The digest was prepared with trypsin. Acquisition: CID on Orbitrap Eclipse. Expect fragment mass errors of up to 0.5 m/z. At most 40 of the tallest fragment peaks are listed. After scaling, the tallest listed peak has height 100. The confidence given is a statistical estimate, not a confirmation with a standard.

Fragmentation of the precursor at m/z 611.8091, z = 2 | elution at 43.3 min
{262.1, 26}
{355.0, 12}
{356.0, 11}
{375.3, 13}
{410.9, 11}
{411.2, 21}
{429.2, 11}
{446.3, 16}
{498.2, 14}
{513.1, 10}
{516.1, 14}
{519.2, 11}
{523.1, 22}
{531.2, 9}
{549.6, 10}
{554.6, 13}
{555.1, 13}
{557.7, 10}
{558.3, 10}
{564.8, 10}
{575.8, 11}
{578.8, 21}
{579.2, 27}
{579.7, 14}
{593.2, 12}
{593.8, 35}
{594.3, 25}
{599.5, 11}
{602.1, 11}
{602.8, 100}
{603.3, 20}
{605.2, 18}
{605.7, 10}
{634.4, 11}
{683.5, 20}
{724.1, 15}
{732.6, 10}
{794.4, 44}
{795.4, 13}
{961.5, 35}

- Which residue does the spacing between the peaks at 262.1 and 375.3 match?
  It works out to 113.2, which fits leucine or isoleucine (L/I) (residue mass 113.1).

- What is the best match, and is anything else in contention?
  [Acetyl]-SLSVC[Carbamidomethyl]TSALSR - confident

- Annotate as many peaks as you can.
  y2 262.1, y3 375.3, b4-H2O 411.2, b4 429.2, y4 446.3, precursor-H2O 2+ 602.8, y6 634.4, y7 794.4, y7 isotope 795.4, b9 961.5

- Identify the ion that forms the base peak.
  What appears at m/z 602.8 is precursor-H2O 2+, namely the whole peptide after loss of water.

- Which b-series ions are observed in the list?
  b4 and b9.

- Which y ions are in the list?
  y2, y3, y4, y6 and y7.